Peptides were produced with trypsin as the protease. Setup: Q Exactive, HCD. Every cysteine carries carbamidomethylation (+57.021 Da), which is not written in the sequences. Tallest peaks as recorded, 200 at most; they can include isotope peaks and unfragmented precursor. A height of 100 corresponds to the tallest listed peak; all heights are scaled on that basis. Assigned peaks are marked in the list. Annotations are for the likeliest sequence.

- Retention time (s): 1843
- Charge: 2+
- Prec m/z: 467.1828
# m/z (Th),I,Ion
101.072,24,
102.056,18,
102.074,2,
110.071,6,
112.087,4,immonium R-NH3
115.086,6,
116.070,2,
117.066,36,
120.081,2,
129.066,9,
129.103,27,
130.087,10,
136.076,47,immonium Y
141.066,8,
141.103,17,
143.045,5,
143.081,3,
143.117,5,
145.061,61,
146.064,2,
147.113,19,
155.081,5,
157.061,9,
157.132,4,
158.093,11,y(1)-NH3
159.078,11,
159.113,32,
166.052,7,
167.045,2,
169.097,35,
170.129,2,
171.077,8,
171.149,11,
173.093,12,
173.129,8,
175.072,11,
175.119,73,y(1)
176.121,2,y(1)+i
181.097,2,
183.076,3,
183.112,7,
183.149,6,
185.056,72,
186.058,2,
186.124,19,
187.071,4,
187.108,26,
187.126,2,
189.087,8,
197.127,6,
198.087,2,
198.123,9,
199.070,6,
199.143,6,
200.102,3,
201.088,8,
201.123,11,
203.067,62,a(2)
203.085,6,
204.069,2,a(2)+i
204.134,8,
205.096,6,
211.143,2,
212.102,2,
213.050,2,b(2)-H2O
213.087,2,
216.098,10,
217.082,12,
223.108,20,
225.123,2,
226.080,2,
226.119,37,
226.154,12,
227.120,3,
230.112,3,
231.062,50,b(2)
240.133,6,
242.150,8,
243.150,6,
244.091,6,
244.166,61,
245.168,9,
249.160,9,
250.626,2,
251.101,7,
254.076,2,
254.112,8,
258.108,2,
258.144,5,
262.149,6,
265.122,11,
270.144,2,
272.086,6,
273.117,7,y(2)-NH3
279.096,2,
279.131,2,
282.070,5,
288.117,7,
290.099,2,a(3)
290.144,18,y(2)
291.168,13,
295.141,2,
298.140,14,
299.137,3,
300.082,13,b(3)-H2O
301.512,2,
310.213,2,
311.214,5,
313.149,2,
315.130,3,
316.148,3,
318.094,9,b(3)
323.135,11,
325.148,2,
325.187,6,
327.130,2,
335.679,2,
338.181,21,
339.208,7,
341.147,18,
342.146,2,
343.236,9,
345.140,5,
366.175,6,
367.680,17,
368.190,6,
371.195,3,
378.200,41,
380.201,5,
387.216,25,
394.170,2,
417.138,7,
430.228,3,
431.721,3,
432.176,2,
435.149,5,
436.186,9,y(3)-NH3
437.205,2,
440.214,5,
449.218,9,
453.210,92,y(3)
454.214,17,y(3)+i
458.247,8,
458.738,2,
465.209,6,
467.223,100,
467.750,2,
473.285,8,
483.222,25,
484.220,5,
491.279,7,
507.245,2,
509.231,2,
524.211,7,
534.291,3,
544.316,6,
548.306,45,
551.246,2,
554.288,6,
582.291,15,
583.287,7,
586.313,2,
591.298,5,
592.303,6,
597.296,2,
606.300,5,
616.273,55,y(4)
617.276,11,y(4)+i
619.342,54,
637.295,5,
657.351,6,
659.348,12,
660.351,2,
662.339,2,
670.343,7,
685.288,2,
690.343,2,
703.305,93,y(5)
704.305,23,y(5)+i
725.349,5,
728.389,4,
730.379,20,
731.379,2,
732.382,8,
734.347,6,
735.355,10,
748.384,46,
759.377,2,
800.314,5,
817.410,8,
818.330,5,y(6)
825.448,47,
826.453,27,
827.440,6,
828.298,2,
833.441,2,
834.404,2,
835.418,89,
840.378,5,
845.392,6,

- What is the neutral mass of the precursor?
  That works out to 932.351 Da: (m/z − 1.00728) × 2.

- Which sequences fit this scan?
  DDSYYDR, 98%

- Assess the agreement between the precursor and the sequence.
  The calculated m/z comes out at 467.1829, for an error of -0.2 ppm.